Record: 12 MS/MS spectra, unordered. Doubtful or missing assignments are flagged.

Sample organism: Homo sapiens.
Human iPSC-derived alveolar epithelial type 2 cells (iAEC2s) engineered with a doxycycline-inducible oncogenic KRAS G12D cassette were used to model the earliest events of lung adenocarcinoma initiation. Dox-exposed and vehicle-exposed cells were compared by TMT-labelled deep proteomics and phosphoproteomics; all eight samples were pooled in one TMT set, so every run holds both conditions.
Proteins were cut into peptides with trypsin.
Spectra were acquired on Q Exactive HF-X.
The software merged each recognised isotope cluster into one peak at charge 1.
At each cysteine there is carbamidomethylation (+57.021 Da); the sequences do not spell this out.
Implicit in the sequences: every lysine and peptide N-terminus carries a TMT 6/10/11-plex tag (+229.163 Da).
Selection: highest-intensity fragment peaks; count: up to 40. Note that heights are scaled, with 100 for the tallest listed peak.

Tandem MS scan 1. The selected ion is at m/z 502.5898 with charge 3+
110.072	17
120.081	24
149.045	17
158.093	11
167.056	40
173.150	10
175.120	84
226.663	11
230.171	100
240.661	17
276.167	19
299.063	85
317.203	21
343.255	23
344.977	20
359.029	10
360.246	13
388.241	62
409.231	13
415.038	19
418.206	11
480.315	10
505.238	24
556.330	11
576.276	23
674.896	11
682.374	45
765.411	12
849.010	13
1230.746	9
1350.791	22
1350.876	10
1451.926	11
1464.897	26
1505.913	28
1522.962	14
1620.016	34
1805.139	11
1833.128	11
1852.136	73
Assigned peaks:
y1 +R 175.120
y4 +GGE 418.206
y5 +S 505.238
y6 +A 576.276
b1 +I 343.255
b2 +H 480.315
b2^2 240.661
b4 +SD 682.374
y1-NH3 158.093
b5-H2O 765.411
H immonium 110.072
F immonium 120.081
whole tag 230.171
Candidate sequences:
#1 IHSDTFASGGER, very strong, 99%
Modified residues: only the fixed ones
Molecular formula: C61[13C]4H101N18[15N]O22
Bond coverage: 7 of 11
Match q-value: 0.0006
Protein: TGF-beta-activated kinase 1 and MAP3K7-binding protein 1 (TAB1, Q15750)
Order taken from the database: S3-D4, T5-F6, G9-E11

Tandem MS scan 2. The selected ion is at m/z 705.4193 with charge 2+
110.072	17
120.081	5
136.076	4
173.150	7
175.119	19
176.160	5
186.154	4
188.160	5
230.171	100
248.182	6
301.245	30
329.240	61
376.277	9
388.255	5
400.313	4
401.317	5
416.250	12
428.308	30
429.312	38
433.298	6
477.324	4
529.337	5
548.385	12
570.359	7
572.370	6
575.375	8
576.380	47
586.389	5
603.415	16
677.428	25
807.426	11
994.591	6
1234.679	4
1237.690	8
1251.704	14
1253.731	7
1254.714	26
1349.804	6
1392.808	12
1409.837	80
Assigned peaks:
y1 +R 175.119
y3 +AK 603.415
y6 +LYD 994.591
b1 +W 416.250
b2 +L 529.337
b4 +YD 807.426
y3-NH3 586.389
a1 388.255
parent 1409.837
Y immonium 136.076
whole tag 230.171
Candidate sequences:
#1 WLYDAKR, strong, 90%
Modified residues: only the fixed ones
Molecular formula: C61[13C]8H106N14[15N]2O15
Bond coverage: 4 of 6
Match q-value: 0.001
Protein: Desmoplakin (DSP, P15924)
Order taken from the database: Y3-D4, A5-K6

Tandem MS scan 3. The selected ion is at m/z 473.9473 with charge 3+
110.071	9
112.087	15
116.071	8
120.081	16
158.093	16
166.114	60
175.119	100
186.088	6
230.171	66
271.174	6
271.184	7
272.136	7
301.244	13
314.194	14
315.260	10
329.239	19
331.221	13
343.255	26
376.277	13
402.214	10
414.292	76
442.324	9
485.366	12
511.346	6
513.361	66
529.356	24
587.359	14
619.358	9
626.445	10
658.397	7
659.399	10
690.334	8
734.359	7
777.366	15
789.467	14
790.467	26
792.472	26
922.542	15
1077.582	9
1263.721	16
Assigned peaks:
y1 +R 175.119
y2 +R 331.221
y2^2 166.114
y9 1077.582
b1 +L 343.255
b2 +A 414.292
b3 +V 513.361
b4 +I 626.445
y1-NH3 158.093
y2-NH3 314.194
y5-NH3 690.334
y6-NH3 777.366
a1 315.260
a3 485.366
int(DR) 272.136
R-NH3 immonium 112.087
F immonium 120.081
whole tag 230.171
Candidate sequences:
#1 LAVISNFDRR, very strong, 99%
Modified residues: only the fixed ones
Molecular formula: C60[13C]4H107N18[15N]O17
Bond coverage: 6 of 9
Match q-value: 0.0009
Protein: Haloacid dehalogenase-like hydrolase domain-containing protein 3 (HDHD3, Q9BSH5)
Order taken from the database: S5-D8

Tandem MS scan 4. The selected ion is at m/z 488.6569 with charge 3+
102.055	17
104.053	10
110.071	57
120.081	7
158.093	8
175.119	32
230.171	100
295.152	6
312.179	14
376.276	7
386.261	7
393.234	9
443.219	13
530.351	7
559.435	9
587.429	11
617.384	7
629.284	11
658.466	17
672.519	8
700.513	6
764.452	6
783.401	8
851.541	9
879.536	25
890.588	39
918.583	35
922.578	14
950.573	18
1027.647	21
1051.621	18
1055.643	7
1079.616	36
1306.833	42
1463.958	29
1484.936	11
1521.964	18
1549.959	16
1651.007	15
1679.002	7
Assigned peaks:
y1 +K 376.276
y3 +GP 530.351
y4 +S 617.384
y5 +F 764.452
b1 +K 587.429
b2 +I 700.513
a1 559.435
a2 672.519
parent 1463.958
F immonium 120.081
whole tag 230.171
Candidate sequences:
#1 KIFSGPK, weak, 45%
#2 KLFSGPK, weak, 45%
The sequence fits with Ile and with Leu.

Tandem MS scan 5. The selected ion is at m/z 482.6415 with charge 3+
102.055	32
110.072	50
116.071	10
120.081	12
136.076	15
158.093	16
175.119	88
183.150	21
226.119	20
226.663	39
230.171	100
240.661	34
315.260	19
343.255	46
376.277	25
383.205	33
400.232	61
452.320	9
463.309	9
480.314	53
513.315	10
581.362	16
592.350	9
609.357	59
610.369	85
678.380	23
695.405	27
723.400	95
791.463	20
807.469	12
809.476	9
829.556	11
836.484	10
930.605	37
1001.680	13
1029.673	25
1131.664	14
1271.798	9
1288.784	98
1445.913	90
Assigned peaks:
y1 +R 175.119
b3 +EKL 829.556
b4 +T 930.605
b5 +V 1029.673
b7 +LE 1271.798
y1-NH3 158.093
a5 1001.680
parent 1445.913
E immonium 102.055
whole tag 230.171
Candidate sequences:
#1 EKLTVLER, strong, 90%
Modified residues: only the fixed ones
Molecular formula: C59[13C]8H118N14[15N]2O18
Bond coverage: 4 of 7
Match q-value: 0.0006
Protein: Pleckstrin homology-like domain family B member 1 (PHLDB1, Q86UU1)
Order taken from the database: E1-L3, L6-E7

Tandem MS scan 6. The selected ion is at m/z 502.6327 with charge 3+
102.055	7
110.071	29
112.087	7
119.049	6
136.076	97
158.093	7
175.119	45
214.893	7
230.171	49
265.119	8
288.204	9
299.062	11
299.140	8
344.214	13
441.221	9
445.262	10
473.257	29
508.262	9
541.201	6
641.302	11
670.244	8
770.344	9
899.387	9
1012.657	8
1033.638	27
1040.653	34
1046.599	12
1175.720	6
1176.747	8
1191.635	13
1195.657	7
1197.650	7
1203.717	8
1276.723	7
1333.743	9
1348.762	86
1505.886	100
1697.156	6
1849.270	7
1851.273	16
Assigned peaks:
y1 +R 175.119
y6 1033.638
b1 +N 344.214
b2 +E 473.257
b5 +PIK 1040.653
b6 +Y 1203.717
y1-NH3 158.093
a2 445.262
a5 1012.657
a6 1175.720
parent 1505.886
E immonium 102.055
R-NH3 immonium 112.087
Y immonium 136.076
whole tag 230.171
Candidate sequences:
#1 NEPIKYQR, very strong, 99%
Modified residues: only the fixed ones
Molecular formula: C62[13C]8H114N16[15N]2O18
Bond coverage: 5 of 7
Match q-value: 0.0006
Protein: Probable ribosome biogenesis protein RLP24 (RSL24D1, Q9UHA3)
Order taken from the database: P3-K5

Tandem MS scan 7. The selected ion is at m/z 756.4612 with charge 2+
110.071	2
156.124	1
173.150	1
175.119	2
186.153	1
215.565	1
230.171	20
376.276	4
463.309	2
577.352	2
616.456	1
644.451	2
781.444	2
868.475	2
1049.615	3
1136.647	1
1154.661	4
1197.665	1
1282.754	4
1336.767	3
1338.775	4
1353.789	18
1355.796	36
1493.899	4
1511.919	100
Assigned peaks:
y1 +K 376.276
y2 +S 463.309
y3 +N 577.352
y5 +GF 781.444
y6 +S 868.475
b2 +GK 644.451
b6 1049.615
b7 +S 1136.647
a2 616.456
parent 1511.919
whole tag 230.171
Candidate sequences:
#1 GKSGFNSK, strong, 90%
Modified residues: only the fixed ones
Molecular formula: C59[13C]12H117N14[15N]3O18
Bond coverage: 5 of 7
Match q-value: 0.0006
Order taken from the database: G1-K2, G4-F5

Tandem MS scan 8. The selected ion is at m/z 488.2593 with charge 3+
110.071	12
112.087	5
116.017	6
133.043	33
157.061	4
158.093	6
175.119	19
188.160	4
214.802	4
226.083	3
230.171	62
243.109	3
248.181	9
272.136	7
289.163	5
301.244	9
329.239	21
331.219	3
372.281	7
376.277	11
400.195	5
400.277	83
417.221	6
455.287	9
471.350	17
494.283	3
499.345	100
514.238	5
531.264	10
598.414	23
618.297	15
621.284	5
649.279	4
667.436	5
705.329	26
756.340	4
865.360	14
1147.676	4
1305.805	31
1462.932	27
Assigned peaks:
y1 +R 175.119
y2 +N 289.163
y3 +Q 417.221
y4 +N 531.264
y5 +S 618.297
y6 +S 705.329
y7 +C 865.360
b1 +V 329.239
b2 +A 400.277
b3 +V 499.345
b4 +V 598.414
y1-NH3 158.093
y2-NH3 272.136
y3-NH3 400.195
y4-NH3 514.238
a1 301.244
a2 372.281
a3 471.350
int(NQ) 243.109
R-NH3 immonium 112.087
C(cam) immonium 133.043
whole tag 230.171
Candidate sequences:
#1 VAVVCSSNQNR, very strong, 99%
Modified residues: only the fixed ones
Molecular formula: C56[13C]4H104N19[15N]O20S
Bond coverage: 10 of 10
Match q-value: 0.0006
Protein: RNA polymerase II subunit A C-terminal domain phosphatase SSU72 (SSU72, Q9NP77)
Order taken from the database: none

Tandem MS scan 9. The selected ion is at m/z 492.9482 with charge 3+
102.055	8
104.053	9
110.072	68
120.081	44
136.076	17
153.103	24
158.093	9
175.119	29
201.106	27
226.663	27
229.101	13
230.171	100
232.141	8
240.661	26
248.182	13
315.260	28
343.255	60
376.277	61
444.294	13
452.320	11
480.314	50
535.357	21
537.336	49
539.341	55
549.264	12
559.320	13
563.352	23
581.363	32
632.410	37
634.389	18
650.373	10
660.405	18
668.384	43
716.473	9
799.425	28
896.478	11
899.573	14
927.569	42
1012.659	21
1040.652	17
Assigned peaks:
y1 +K 376.277
y2 +Y 539.341
y3 +E 668.384
y4 +M 799.425
y5 +P 896.478
b1 +I 343.255
b2 +H 480.314
b2^2 240.661
b3 +T 581.363
y3-H2O 650.373
b3-H2O 563.352
b4-H2O 660.405
a1 315.260
a2 452.320
int(PM-CO) 201.106
int(PM) 229.101
E immonium 102.055
M immonium 104.053
H immonium 110.072
Y immonium 136.076
whole tag 230.171
Candidate sequences:
#1 IHTPMEYK, very strong, 99%
Modified residues: only the fixed ones
Molecular formula: C62[13C]8H111N13[15N]2O17S
Bond coverage: 7 of 7
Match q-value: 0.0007
Protein: Isocitrate dehydrogenase [NAD] subunit beta, mitochondrial (IDH3B, O43837)
Order taken from the database: none

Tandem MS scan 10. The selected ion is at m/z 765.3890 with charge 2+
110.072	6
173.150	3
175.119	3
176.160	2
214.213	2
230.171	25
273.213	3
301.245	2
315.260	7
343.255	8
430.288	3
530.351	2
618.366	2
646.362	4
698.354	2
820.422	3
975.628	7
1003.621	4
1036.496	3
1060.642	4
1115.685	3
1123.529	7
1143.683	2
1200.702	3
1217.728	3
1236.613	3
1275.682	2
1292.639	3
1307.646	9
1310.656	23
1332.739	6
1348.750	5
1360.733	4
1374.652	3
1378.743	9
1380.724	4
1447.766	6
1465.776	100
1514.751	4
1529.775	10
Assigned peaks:
b1 +L 343.255
b2 +S 430.288
b4 +SE 646.362
b5 +K 1003.621
b6 +G 1060.642
y6-CH4SO 820.422
y8-CH4SO 1036.496
y9-CH4SO 1123.529
b7-CH4SO 1143.683
b8-CH4SO 1200.702
b9-CH4SO 1360.733
a1 315.260
a4 618.366
a5 975.628
parent 1529.775
whole tag 230.171
Candidate sequences:
#1 LSSEKGM(+15.99)GCS, strong, 90%
Modified residues: oxidation on M7
Molecular formula: C56[13C]8H110N14[15N]2O22S2
Bond coverage: 5 of 9
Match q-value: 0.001
Protein: Poly(rC)-binding protein 1 (PCBP1, Q15365)
Order taken from the database: S3-E4, M7-S10

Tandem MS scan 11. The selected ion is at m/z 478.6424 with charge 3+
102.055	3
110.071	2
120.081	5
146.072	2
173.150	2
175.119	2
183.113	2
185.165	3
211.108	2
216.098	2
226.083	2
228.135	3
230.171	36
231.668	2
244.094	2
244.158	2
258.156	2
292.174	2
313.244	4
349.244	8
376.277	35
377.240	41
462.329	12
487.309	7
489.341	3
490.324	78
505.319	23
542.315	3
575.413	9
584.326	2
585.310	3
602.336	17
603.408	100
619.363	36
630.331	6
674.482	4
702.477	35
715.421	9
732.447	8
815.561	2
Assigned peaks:
y1 +K 376.277
y2 +E 505.319
y3 +N 619.363
y4 +L 732.447
b1 +F 377.240
b2 +I 490.324
b3 +L 603.408
b4 +V 702.477
b5 +L 815.561
y2-H2O 487.309
y2-H2O^2 244.158
y3-NH3 602.336
y4-NH3 715.421
a1 349.244
a2 462.329
a3 575.413
a4 674.482
int(NE-CO) 216.098
int(NE-H2O) 226.083
int(LN) 228.135
int(NE) 244.094
E immonium 102.055
F immonium 120.081
whole tag 230.171
Candidate sequences:
#1 FILVLNEK, very strong, 99%
Modified residues: only the fixed ones
Molecular formula: C63[13C]8H118N12[15N]2O16
Bond coverage: 7 of 7
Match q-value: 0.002
Protein: DNA repair protein XRCC4 (XRCC4, Q13426)
Order taken from the database: none

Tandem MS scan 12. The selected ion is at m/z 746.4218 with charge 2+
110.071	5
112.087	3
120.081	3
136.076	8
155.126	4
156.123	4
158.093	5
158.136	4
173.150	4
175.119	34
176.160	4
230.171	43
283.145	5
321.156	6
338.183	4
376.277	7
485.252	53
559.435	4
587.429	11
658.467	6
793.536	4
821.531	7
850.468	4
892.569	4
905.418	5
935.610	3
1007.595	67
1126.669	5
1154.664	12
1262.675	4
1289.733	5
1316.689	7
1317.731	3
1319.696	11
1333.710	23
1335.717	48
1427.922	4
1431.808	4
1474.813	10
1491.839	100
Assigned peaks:
y1 +R 175.119
y2 +Y 338.183
y3 +F 485.252
y7 905.418
b1 +K 587.429
b2 +A 658.467
b3 +Y 821.531
b4 +A 892.569
b5 +D 1007.595
b6 +F 1154.664
b7 +Y 1317.731
y1-NH3 158.093
y2-NH3 321.156
a1 559.435
a3 793.536
a6 1126.669
a7 1289.733
parent 1491.839
R-NH3 immonium 112.087
F immonium 120.081
Y immonium 136.076
whole tag 230.171
Candidate sequences:
#1 KAYADFYR, very strong, 99%
Modified residues: only the fixed ones
Molecular formula: C65[13C]8H108N14[15N]2O17
Bond coverage: 7 of 7
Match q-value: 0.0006
Protein: Cytochrome c oxidase subunit 6C (COX6C, P09669)
Order taken from the database: none